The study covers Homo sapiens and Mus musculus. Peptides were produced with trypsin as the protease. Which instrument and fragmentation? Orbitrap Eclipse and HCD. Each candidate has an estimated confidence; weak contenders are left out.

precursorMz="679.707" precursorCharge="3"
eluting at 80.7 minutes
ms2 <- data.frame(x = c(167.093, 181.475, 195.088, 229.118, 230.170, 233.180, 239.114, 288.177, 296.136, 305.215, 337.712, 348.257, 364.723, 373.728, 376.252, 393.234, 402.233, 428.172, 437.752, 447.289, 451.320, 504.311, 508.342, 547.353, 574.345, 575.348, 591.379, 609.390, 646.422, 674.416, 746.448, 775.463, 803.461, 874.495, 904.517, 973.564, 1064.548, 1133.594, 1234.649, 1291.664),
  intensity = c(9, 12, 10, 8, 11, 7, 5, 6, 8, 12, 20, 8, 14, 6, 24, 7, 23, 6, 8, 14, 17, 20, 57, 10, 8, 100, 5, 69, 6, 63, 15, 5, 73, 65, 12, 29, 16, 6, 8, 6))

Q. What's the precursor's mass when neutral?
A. Take the m/z, subtract 1.00728, multiply what remains by 3, and you get 2036.099 Da.

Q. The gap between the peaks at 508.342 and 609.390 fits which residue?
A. A difference of 101.048 is observed; it matches threonine (T), residue mass 101.048.

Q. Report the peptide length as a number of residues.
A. 15 residues in total.

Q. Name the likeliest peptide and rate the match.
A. [TMTpro]-AAGAVEAVC[Carbamidomethyl]TGHTGK[TMTpro]
Probability correct: 0.99
Not ruled out: nothing close

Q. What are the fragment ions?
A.
m/z 167.093: internal GH-CO
m/z 195.088: internal GH
m/z 229.118: internal VE
m/z 239.114: internal HT
m/z 296.136: internal TGH
m/z 305.215: whole tag
m/z 348.257: a1
m/z 364.723: y4-H2O^2+
m/z 373.728: y4^2+
m/z 376.252: b1
m/z 393.234: y5-H2O^2+
m/z 447.289: b2
m/z 451.320: y1
m/z 504.311: b3
m/z 508.342: y2
m/z 547.353: a4
m/z 575.348: b4
m/z 591.379: y3-H2O
m/z 609.390: y3
m/z 646.422: a5
m/z 674.416: b5
m/z 746.448: y4
m/z 775.463: a6
m/z 803.461: b6
m/z 874.495: b7
m/z 904.517: y6
m/z 973.564: b8
m/z 1064.548: y7
m/z 1133.594: b9
m/z 1234.649: b10
m/z 1291.664: b11

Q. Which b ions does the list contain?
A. b1, b2, b3, b4, b5, b6, b7, b8, b9, b10 and b11.

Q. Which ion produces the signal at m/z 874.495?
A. Identity of m/z 874.495: b7 - the first 7 residues (AAGAVEA), charge 1+.

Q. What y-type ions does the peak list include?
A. y1, y2, y3, y4, y6 and y7.

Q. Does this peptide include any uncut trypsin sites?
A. It has none.